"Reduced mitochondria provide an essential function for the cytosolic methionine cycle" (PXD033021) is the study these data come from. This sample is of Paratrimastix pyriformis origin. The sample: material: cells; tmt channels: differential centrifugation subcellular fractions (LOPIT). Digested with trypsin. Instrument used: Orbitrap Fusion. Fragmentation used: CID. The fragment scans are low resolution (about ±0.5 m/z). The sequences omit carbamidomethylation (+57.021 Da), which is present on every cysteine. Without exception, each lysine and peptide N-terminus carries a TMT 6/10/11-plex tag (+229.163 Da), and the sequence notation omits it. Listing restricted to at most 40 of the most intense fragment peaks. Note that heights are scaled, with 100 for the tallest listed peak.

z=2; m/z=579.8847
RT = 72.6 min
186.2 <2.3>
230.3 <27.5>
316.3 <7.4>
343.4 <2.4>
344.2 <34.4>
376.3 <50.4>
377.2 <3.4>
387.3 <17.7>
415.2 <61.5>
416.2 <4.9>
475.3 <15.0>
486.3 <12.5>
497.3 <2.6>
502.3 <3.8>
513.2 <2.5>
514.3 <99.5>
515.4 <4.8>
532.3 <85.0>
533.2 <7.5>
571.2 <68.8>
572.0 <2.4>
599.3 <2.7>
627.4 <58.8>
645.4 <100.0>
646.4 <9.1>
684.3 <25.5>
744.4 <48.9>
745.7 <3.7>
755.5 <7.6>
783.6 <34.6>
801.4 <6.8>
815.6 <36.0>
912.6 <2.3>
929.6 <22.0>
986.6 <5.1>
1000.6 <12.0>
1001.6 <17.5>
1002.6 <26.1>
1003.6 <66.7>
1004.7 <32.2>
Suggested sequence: NAVLGVK
Probability: 99%
Close rivals: none close
Cleavages seen: 6 of 6
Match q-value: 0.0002
Neutral mass: 1157.755 Da
Order taken from the database: none
Labelled peaks: a1+ = 316.3; b1+ = 344.2; y1+ = 376.3; y1+ isotope = 377.2; a2+ = 387.3; b2+ = 415.2; b2+ isotope = 416.2; y2+ = 475.3; a3+ = 486.3; b3-NH3+ = 497.3; b3+ = 514.3; y3+ = 532.3; y3+ isotope = 533.2; p-H2O++ = 571.2; a4+ = 599.3; b4+ = 627.4; y4+ = 645.4; y4+ isotope = 646.4; b5+ = 684.3; y5+ = 744.4; a6+ = 755.5; b6+ = 783.6; y6+ = 815.6